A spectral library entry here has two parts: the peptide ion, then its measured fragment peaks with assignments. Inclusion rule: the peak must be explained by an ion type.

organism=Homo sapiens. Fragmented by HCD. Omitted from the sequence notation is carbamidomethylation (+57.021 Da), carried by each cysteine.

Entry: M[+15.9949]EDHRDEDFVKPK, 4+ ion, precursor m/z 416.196
110.0719	5	imm(H)
120.0814	51	imm(F)
129.1029	100	y1-H2O
147.1131	14	y1
226.1559	52	y2-H2O
227.1385	5	y2-NH3
244.1664	48	y2
277.0850	5	b2
309.7042	6	y5++
328.1156	33	b3-CH4SO
354.2514	6	y3-H2O
355.2374	6	y3-NH3
372.2618	20	y3
392.1113	6	b3
424.2240	22	y10+++
471.3322	9	y4
516.2085	5	int(RDED)
522.6891	17	b8++
How sure: near certain, 99%

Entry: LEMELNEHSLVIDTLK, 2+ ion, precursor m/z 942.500
129.1034	23	y1-H2O
130.0874	22	y1-NH3
147.1142	47	y1
215.1411	36	a2
243.1364	100	b2
260.1997	31	y2
261.0922	32	int(EM)
312.1578	10	int(IDT-H2O)
330.1685	8	int(IDT)
361.2479	63	y3
374.1761	36	b3
476.2766	49	y4
503.2201	48	b4
589.3613	54	y5
634.8506	9	y11++
688.4324	24	y6
691.3972	17	y12++
755.9184	10	y13++
756.4196	17	y13++ M+1
801.5144	10	y7
812.4269	7	y14-H2O++
812.9233	8	y14-NH3++
821.4337	51	y14++
888.5447	51	y8
933.4854	15	parent-H2O++
933.9930	32	parent-NH3++
996.4606	14	b8
1025.6033	52	y9
1083.4945	15	b9
1154.6619	32	y10
1196.5687	21	b10
1268.6959	54	y11
1295.6327	40	b11
1381.7897	26	y12
1408.7253	18	b12
1523.7606	23	b13
How sure: near certain, 99%